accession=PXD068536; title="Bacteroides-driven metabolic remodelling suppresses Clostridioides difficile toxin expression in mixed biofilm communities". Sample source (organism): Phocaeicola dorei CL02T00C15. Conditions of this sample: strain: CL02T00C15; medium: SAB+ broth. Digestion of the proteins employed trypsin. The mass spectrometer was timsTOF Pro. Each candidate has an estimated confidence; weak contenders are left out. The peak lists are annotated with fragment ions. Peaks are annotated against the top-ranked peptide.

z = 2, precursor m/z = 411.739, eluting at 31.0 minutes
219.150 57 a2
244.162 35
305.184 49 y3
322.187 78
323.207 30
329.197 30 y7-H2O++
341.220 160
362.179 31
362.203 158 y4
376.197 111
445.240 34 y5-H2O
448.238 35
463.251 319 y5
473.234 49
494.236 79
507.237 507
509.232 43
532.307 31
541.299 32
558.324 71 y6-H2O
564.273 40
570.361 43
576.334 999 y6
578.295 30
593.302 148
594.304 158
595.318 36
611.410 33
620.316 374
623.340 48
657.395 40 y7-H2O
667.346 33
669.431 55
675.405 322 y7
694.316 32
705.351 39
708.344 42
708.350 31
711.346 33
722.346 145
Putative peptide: FVLTGTGK, probability 99%
Monoisotopic mass: 821.4647 Da
Matched intensity: 45%
Cleavages seen: 5 of 7
Source protein: Large ribosomal subunit protein bL35 (rpmI, A0A076IW80)
Neutral mass: 821.463 Da